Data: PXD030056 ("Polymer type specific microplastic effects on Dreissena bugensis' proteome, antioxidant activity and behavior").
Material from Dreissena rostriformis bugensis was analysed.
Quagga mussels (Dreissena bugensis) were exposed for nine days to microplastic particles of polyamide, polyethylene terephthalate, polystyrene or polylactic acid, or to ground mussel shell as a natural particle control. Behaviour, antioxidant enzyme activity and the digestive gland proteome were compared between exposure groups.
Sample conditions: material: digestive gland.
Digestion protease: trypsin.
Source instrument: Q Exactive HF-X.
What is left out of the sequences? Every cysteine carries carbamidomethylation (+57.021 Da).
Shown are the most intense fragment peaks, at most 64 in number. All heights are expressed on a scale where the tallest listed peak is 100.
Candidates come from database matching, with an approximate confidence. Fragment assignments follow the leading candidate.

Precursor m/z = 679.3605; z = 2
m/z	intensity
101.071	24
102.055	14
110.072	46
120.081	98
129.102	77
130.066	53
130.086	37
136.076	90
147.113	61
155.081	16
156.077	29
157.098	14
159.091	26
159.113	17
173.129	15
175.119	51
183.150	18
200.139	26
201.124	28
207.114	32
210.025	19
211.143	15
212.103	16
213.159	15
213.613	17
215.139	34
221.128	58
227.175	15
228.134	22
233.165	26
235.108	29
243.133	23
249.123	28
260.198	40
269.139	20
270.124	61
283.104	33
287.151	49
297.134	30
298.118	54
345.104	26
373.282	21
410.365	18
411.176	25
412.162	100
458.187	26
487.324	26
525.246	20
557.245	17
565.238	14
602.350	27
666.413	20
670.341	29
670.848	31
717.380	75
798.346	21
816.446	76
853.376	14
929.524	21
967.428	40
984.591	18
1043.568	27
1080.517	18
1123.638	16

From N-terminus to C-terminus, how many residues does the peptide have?
Its length is 11 residues.

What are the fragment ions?
y1 147.113, y2 260.198, y3 373.282, y4 487.324, y5 602.350, y6 717.380, y7 816.446, y8 929.524, y9 1043.568, y1-H2O 129.102, y1-NH3 130.086, b2-H2O 297.134, b2-NH3 298.118, b3-H2O 411.176, b3-NH3 412.162, b4-NH3 525.246, b7-H2O 853.376, b8-H2O 967.428, b9-H2O 1080.517, a1 101.071, a2 287.151, precursor-H2O++ 670.341, precursor-NH3++ 670.848, internal NL-CO 200.139, internal LV 213.159, internal LL 227.175, internal NL 228.134, internal DDN 345.104, internal DDNL 458.187, immonium W 159.091

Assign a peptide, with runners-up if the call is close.
QWNLVDDNLLK
Match probability: 0.99